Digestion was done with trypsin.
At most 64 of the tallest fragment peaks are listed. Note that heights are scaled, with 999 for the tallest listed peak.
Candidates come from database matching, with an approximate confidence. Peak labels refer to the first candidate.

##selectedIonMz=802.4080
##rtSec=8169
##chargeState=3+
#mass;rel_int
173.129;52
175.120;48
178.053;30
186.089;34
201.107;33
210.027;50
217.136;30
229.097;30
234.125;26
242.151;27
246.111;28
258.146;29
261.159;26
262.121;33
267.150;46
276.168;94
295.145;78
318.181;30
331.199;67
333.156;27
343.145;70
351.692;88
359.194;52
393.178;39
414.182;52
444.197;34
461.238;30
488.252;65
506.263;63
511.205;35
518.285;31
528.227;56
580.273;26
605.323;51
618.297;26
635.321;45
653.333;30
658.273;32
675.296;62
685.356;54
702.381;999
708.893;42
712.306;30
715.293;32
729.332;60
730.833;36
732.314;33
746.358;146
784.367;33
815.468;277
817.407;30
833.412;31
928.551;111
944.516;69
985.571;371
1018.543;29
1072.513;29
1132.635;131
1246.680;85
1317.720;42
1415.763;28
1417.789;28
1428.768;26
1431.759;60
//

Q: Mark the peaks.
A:
mz,ion
175.120,y1
186.089,internal-NA
229.097,b2
234.125,internal-NF-28
262.121,internal-NF
276.168,y2
318.181,internal-FGL
333.156,internal-ANF
343.145,internal-PMN
351.692,y6(2+)
414.182,internal-PMNA
518.285,y4
528.227,internal-PMNAN
580.273,b10(2+)
605.323,y5
618.297,b5
675.296,internal-PMNANF
685.356,y6-17
702.381,y6
729.332,b6-17
730.833,b13-17(2+)
746.358,b6
815.468,y7
928.551,y8
985.571,y9
1132.635,y10
1246.680,y11
1317.720,y12
1431.759,y13

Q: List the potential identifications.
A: NNKNFQPMNANFGLLPSLETR
Estimated probability: 99%

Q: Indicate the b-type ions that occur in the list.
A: b2, b5, b6 and b10.

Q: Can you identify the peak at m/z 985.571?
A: The ion observed at m/z 985.571 is y9. It represents the last 9 residues (GLLPSLETR), charge 1+.

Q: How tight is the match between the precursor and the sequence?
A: Computed m/z 802.4059, giving +2.7 ppm error.